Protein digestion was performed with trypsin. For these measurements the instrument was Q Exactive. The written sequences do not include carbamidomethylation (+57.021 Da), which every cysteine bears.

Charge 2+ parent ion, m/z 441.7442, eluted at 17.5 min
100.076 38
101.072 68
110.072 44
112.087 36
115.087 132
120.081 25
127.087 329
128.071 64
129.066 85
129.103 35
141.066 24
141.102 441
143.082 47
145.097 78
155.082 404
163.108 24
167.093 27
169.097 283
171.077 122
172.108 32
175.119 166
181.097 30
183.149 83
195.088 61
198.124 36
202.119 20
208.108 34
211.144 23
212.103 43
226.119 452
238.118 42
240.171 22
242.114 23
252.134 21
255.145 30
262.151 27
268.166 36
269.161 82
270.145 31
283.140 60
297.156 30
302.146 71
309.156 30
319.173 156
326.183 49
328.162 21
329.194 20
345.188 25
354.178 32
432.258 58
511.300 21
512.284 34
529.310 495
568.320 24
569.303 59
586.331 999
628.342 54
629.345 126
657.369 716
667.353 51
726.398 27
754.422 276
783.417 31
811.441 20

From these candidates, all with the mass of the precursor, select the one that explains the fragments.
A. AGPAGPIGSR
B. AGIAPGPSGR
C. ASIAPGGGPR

Pick A, AGPAGPIGSR. The b and y ions that match come to 13 for A, 5 for B and 3 for C.

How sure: 99%
Assigned peaks: a2 (101.07) | immonium R-NH3 (112.09) | int GP-CO (127.09) | b2 (129.07) | int PA-CO (141.10) | int GP (155.08) | int PA (169.10) | y1 (175.12) | int PI-CO (183.15) | a3 (198.12) | b3-H2O (208.11) | int PI (211.14) | b3 (226.12) | y2 (262.15) | int GPI (268.17) | a4 (269.16) | int GPAG (283.14) | b4 (297.16) | y3-NH3 (302.15) | y3 (319.17) | a5 (326.18) | b5 (354.18) | y4 (432.26) | y5-H2O (511.30) | y5-NH3 (512.28) | y5 (529.31) | y6-H2O (568.32) | y6-NH3 (569.30) | y6 (586.33) | y7 (657.37) | y8 (754.42) | y9 (811.44)